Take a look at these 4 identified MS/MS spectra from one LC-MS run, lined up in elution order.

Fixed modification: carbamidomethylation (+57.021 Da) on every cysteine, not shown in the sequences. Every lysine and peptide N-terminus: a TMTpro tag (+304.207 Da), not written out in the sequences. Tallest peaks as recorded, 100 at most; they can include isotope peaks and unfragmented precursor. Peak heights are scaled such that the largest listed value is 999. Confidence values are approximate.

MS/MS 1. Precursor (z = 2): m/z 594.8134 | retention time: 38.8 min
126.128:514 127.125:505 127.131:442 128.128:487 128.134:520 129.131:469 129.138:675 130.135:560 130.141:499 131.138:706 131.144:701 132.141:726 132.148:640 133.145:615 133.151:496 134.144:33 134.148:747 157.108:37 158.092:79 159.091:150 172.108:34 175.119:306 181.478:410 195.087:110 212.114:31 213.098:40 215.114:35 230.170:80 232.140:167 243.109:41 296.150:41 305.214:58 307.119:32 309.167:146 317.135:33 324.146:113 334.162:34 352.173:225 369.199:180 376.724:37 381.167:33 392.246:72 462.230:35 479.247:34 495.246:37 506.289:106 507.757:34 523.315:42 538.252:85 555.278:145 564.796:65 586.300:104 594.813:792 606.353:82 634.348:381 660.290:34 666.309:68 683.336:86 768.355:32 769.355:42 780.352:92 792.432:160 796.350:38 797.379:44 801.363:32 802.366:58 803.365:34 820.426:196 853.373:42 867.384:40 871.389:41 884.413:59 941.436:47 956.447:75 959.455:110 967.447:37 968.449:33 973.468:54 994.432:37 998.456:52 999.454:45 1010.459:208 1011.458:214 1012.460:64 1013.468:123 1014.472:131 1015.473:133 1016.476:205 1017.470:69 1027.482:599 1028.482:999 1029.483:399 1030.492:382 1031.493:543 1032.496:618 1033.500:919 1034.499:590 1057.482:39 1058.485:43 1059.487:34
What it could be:
  SNQWHGR	confident
Formula: C45[13C]7H78N16[15N]2O14
Matched intensity: 60%
Explained peaks: tag reporter = 126.13, tag reporter = 127.13, tag reporter = 127.13, tag reporter = 128.13, tag reporter = 128.13, tag reporter = 129.13, tag reporter = 129.14, tag reporter = 130.14, tag reporter = 130.14, tag reporter = 131.14, tag reporter = 131.14, tag reporter = 132.14, tag reporter = 132.15, tag reporter = 133.15, tag reporter = 133.15, tag reporter = 134.14, tag reporter = 134.15, y1-H2O = 157.11, y1-NH3 = 158.09, imm W = 159.09, y1 = 175.12, y2-NH3 = 215.11, y2 = 232.14, cleaved tag = 305.21, y3-NH3 = 352.17, y3 = 369.20, int. WHG = 381.17, b1 = 392.25, b5++ = 479.25, b2 = 506.29, b6++ = 507.76, y4-NH3 = 538.25, y4 = 555.28, precursor-NH3++ = 586.30, precursor++ = 594.81, a3 = 606.35, b3 = 634.35, y5-NH3 = 666.31, y5 = 683.34, y6-NH3 = 780.35, a4 = 792.43, y6 = 797.38, b4 = 820.43

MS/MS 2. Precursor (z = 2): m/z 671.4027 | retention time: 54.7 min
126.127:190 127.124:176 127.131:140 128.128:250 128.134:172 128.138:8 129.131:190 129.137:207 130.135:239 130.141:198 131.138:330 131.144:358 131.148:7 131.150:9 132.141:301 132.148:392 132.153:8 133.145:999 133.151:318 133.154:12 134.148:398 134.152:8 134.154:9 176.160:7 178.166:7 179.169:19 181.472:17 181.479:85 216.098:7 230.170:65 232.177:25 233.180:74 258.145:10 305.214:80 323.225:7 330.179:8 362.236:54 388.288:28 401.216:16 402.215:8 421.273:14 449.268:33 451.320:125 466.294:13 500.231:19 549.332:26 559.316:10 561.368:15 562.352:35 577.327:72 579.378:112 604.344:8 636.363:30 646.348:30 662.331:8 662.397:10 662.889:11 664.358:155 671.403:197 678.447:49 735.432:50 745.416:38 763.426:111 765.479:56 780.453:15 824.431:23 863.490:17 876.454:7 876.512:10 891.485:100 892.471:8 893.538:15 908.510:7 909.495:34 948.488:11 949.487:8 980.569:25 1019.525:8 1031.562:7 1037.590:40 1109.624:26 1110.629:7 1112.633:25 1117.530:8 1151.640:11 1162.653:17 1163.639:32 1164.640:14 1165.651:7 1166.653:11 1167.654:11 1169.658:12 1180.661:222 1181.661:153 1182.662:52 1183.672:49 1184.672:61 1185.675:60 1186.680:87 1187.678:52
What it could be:
  GSQSVQK	confident
Formula: C45[13C]14H102N12[15N]4O18
Matched intensity: 81%
Explained peaks: tag reporter = 126.13, tag reporter = 127.12, tag reporter = 127.13, tag reporter = 128.13, tag reporter = 128.13, tag reporter = 128.14, tag reporter = 129.13, tag reporter = 129.14, tag reporter = 130.14, tag reporter = 130.14, tag reporter = 131.14, tag reporter = 131.14, tag reporter = 131.15, tag reporter = 131.15, tag reporter = 132.14, tag reporter = 132.15, tag reporter = 132.15, tag reporter = 133.15, tag reporter = 133.15, tag reporter = 133.15, tag reporter = 134.15, tag reporter = 134.15, tag reporter = 134.15, int. SQ = 216.10, cleaved tag = 305.21, b1 = 362.24, a2 = 421.27, b2 = 449.27, y1 = 451.32, a3 = 549.33, b3-H2O = 559.32, y2-H2O = 561.37, y2-NH3 = 562.35, b3 = 577.33, y2 = 579.38, a4 = 636.36, b4-H2O = 646.35, precursor-H2O++ = 662.40, precursor-NH3++ = 662.89, b4 = 664.36, precursor++ = 671.40, y3 = 678.45, a5 = 735.43, b5-H2O = 745.42, b5 = 763.43, y4 = 765.48, a6 = 863.49, y5-NH3 = 876.51, b6 = 891.49, y5 = 893.54, y6 = 980.57

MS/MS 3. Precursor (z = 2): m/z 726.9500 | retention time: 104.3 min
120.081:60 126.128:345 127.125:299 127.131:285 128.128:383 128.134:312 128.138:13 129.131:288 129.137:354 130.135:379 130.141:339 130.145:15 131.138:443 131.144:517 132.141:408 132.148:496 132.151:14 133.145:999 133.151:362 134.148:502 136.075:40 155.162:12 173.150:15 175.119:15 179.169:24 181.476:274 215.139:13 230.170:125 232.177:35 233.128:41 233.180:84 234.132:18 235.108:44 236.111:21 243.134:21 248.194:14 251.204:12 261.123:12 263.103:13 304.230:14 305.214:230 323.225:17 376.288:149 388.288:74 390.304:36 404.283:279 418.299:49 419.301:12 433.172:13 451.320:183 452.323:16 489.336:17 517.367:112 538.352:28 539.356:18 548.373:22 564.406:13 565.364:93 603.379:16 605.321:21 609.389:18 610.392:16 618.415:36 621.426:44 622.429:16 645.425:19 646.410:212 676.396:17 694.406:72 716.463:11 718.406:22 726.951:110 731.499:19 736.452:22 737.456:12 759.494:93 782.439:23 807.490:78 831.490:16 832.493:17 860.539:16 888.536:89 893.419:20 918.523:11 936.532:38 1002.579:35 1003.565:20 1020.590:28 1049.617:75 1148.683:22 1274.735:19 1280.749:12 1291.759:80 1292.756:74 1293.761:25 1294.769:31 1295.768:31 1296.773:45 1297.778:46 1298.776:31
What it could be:
  VLELENK	confident
Formula: C53[13C]14H115N11[15N]4O19
Matched intensity: 82%
Explained peaks: tag reporter = 126.13, tag reporter = 127.13, tag reporter = 127.13, tag reporter = 128.13, tag reporter = 128.13, tag reporter = 128.14, tag reporter = 129.13, tag reporter = 129.14, tag reporter = 130.14, tag reporter = 130.14, tag reporter = 130.15, tag reporter = 131.14, tag reporter = 131.14, tag reporter = 132.14, tag reporter = 132.15, tag reporter = 132.15, tag reporter = 133.15, tag reporter = 133.15, tag reporter = 134.15, int. LE-CO = 215.14, int. LE = 243.13, cleaved tag = 305.21, a1 = 376.29, b1 = 404.28, y1 = 451.32, y1 13C = 452.32, b2 = 517.37, y2 = 565.36, a3 = 618.42, b3 = 646.41, y3-H2O = 676.40, y3 = 694.41, precursor++ = 726.95, a4 = 731.50, b4 = 759.49, y4 = 807.49, a5 = 860.54, b5 = 888.54, y5-H2O = 918.52, y5 = 936.53, b6 = 1002.58, y6 = 1049.62

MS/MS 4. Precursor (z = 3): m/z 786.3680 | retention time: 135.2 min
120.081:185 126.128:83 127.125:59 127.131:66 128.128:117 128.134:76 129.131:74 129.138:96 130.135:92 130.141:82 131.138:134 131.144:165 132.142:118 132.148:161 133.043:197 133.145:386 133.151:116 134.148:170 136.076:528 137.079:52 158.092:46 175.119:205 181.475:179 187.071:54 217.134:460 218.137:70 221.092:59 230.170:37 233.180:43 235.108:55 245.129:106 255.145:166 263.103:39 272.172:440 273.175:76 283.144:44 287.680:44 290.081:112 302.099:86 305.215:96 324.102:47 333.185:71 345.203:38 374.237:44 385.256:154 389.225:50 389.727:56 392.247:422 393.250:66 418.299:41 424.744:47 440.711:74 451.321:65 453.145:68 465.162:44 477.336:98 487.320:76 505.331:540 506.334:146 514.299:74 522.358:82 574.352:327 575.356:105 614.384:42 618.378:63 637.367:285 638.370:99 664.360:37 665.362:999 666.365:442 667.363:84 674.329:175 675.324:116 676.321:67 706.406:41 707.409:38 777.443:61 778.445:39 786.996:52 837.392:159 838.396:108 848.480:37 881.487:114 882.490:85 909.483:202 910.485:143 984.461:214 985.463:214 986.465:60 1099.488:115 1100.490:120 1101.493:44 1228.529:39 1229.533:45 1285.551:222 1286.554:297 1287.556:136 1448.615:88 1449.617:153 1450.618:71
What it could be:
  SLCPFYGEDFYCEIPR	confident
Formula: C101[13C]7H154N22[15N]2O31S2
Matched intensity: 86%
Explained peaks: imm F = 120.08, tag reporter = 126.13, tag reporter = 127.13, tag reporter = 127.13, tag reporter = 128.13, tag reporter = 128.13, tag reporter = 129.13, tag reporter = 129.14, tag reporter = 130.14, tag reporter = 130.14, tag reporter = 131.14, tag reporter = 131.14, tag reporter = 132.14, tag reporter = 132.15, imm C(cam) = 133.04, tag reporter = 133.15, tag reporter = 133.15, tag reporter = 134.15, imm Y = 136.08, imm Y 13C = 137.08, y1-NH3 = 158.09, y1 = 175.12, int. GE = 187.07, int. PF-CO = 217.13, int. PF-CO 13C = 218.14, int. YG = 221.09, int. DF-CO = 235.11, int. PF = 245.13, y2-NH3 = 255.15, int. DF = 263.10, y2 = 272.17, y2 13C = 273.18, int. CE = 290.08, int. GED = 302.10, cleaved tag = 305.22, int. YC = 324.10, y3 = 385.26, b1 = 392.25, b1 13C = 393.25, int. YCE = 453.15, int. YGED = 465.16, a2 = 477.34, b2-H2O = 487.32, b2 = 505.33, b2 13C = 506.33, y4 = 514.30, a3 = 637.37, a3 13C = 638.37, b3 = 665.36, b3 13C = 666.37, b3 13C2 = 667.36, y5 = 674.33, y6 = 837.39, y6 13C = 838.40, a5 = 881.49, a5 13C = 882.49, b5 = 909.48, b5 13C = 910.49, y7 = 984.46, y7 13C = 985.46, y7 13C2 = 986.47, y8 = 1099.49, y8 13C = 1100.49, y8 13C2 = 1101.49, y9 = 1228.53, y9 13C = 1229.53, y10 = 1285.55, y10 13C = 1286.55, y10 13C2 = 1287.56, y11 = 1448.62, y11 13C = 1449.62, y11 13C2 = 1450.62

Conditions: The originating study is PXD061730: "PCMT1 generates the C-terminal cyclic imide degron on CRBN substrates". The study covers Homo sapiens and Mus musculus. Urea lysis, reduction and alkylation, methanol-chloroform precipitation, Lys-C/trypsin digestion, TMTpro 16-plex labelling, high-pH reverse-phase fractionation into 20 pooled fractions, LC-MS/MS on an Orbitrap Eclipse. The sample: run type: fraction series; material: hippocampus; tmt channels: wild type and Crbn knockout mice (4 each); fraction: 7. The proteins underwent trypsin digestion. The instrument was Orbitrap Eclipse, and the fragmentation method was HCD.